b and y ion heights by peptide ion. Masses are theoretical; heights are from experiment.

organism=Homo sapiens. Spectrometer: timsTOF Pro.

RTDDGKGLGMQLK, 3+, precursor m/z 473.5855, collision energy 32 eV
373.183,82 <b3+>
388.255,59 <y3+>
437.763,84 <y8++>
450.730,94 <b9++>
488.210,100 <b4+>
519.296,31 <y4+>
545.231,82 <b5+>
576.317,72 <y5+>
673.326,69 <b6+>
730.348,50 <b7+>
746.423,74 <y7+>
900.453,38 <b9+>
1031.494,16 <b10+>

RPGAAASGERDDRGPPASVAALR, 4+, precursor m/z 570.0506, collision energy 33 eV
359.240,100 <y3+>
430.277,69 <y4+>
524.294,58 <b6+>
529.346,63 <y5+>
547.825,84 <y11++>
605.339,43 <y12++>
611.326,50 <b7+>
616.378,58 <y6+>
662.852,8 <y13++>
687.415,20 <y7+>
740.903,58 <y14++>
831.409,45 <b17++>
881.520,32 <y9+>
938.542,27 <y10+>

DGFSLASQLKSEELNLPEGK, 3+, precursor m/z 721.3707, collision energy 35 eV
320.124,75 <b3+>
407.156,83 <b4+>
430.230,95 <y4+>
520.240,84 <b5+>
543.314,51 <y5+>
558.283,60 <y10++>
657.357,61 <y6+>
678.872,89 <y12++>
770.441,29 <y7+>
786.417,100 <y14++>
821.936,48 <y15++>
878.478,100 <y16++>
899.483,42 <y8+>
919.452,66 <b9+>
921.994,79 <y17++>
1028.526,25 <y9+>
1115.558,41 <y10+>

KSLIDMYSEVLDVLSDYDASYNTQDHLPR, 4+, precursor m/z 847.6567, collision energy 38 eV
272.172,88 <y2+>
557.329,43 <b5+>
572.281,85 <y9++>
583.792,82 <b10++>
640.334,99 <b11++>
688.370,46 <b6+>
790.360,41 <y13++>
847.874,47 <y14++>
891.390,67 <y15++>
947.932,100 <y16++>
980.491,31 <y8+>
1067.508,57 <b9+>
1143.554,69 <y9+>
1279.660,7 <b11+>

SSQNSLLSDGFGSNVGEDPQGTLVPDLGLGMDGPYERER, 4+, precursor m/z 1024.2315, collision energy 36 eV
175.071,7 <b2+>
589.305,53 <y4+>
617.289,54 <b6+>
690.322,72 <y12++>
730.373,45 <b7+>
852.904,32 <y15++>
902.438,100 <y16++>
932.432,43 <b9+>
958.980,58 <y17++>
989.453,30 <b10+>
1038.015,54 <y19++>
1102.044,60 <y20++>
1150.571,35 <y21++>
1272.605,68 <y23++>
1301.116,48 <y24++>
1379.637,37 <y12+>

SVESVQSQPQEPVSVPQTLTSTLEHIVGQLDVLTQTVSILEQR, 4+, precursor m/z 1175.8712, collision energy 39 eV
303.178,100 <y2+>
403.182,41 <b4+>
432.220,47 <y3+>
502.251,20 <b5+>
545.304,50 <y4+>
587.825,92 <y10++>
630.309,34 <b6+>
658.388,64 <y5+>
717.341,14 <b7+>
745.420,59 <y6+>
751.415,63 <y13++>
807.957,46 <y14++>
844.489,51 <y7+>
845.400,97 <b8+>
942.453,17 <b9+>
945.536,85 <y8+>
1006.573,64 <y18++>
1070.511,13 <b10+>
1073.595,31 <y9+>
1139.624,46 <y20++>
1174.643,52 <y10+>
1199.554,13 <b11+>
1246.690,15 <y22++>
1287.727,40 <y11+>
1290.206,43 <y23++>
1395.675,26 <b13+>
1401.711,45 <b26++>
1451.246,37 <b27++>
1600.328,45 <b30++>